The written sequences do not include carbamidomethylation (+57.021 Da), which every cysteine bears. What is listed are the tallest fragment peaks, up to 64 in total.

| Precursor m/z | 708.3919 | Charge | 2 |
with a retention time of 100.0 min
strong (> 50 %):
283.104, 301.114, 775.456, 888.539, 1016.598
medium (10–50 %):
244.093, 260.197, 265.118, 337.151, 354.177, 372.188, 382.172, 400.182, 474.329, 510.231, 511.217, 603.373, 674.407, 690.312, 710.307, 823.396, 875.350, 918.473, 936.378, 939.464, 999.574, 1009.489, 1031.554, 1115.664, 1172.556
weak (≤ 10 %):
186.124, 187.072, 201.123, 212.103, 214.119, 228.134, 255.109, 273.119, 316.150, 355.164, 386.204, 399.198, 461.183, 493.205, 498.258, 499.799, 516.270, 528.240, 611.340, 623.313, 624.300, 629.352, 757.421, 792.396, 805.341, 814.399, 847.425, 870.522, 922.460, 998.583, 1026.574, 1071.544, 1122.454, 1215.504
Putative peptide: EGNVQITAETLLK (almost certain, 99%)
Modified residues: none | Explained intensity: 64% | Protein's organism: Homo sapiens | Observed mass: 1414.769 Da | Order not fixed by the main ion series: E1-G2, T10-L11, L12-K13
Marked peaks: 186.124 internal NV-CO, 187.072 b2, 214.119 internal NV, 228.134 internal VQ, 260.197 y2, 273.119 a3, 283.104 b3-H2O, 301.114 b3, 372.188 a4, 382.172 b4-H2O, 399.198 internal GNVQ, 400.182 b4, 474.329 y4, 499.799 y9-H2O^2, 510.231 b5-H2O, 511.217 b5-NH3, 528.240 b5, 603.373 y5, 623.313 b6-H2O, 624.300 b6-NH3, 674.407 y6, 775.456 y7, 870.522 y8-H2O, 888.539 y8, 998.583 y9-H2O, 999.574 y9-NH3, 1016.598 y9, 1115.664 y10

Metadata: The sample comes from Homo sapiens. A methods benchmark asking whether a fast online 2D SCX-RP UHPLC-MS/MS workflow can match or beat long-gradient 1D RP UHPLC-MS/MS for proteome coverage, given total analysis time and sample amount. A human cell lysate digest was analysed by 1D runs with gradients from 45 to 600 min in triplicate, and by 2D runs with short or long gradients over SCX salt-step fractions. Recorded for this sample: run type: fraction series; material: cell lysate tryptic digest; method: 2D SCX-RP UHPLC-MS/MS, long gradients; fraction: SCX 10 mM salt step. The proteins had been digested by trypsin. The fragments were produced by HCD.